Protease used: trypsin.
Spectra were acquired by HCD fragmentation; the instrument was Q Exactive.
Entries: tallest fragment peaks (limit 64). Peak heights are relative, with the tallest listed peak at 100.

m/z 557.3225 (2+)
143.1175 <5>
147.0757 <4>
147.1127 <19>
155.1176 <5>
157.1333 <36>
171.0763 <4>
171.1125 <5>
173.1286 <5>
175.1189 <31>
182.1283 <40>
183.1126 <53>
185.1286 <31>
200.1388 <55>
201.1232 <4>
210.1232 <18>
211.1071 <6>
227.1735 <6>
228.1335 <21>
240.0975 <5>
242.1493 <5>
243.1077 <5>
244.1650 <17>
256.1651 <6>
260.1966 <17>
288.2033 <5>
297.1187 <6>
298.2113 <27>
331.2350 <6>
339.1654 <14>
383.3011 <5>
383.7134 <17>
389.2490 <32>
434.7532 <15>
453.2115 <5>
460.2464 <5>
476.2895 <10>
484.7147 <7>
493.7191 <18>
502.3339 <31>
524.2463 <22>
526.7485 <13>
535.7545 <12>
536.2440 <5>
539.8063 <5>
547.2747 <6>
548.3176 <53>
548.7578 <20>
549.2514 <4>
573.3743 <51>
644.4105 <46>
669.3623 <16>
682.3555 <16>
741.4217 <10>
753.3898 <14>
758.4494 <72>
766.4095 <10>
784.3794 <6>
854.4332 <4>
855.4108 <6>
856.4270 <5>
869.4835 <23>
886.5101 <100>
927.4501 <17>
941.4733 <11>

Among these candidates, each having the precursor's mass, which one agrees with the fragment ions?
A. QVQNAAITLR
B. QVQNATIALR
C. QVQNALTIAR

Choice A (QVQNAAITLR). How many b and y ions match? 9 for A, 7 for B and 6 for C.

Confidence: 0.99
Fragment assignments: 157.1333 -> internal AI-CO; 175.1189 -> y1; 185.1286 -> internal AI; 200.1388 -> a2; 210.1232 -> b2-H2O; 211.1071 -> b2-NH3; 228.1335 -> b2; 243.1077 -> internal QN; 256.1651 -> internal AAI; 288.2033 -> y2; 339.1654 -> b3-NH3; 389.2490 -> y3; 434.7532 -> y8-H2O²⁺; 453.2115 -> b4-NH3; 502.3339 -> y4; 524.2463 -> b5-NH3; 548.3176 -> precursor-H2O²⁺; 573.3743 -> y5; 644.4105 -> y6; 741.4217 -> y7-NH3; 758.4494 -> y7; 869.4835 -> y8-NH3; 886.5101 -> y8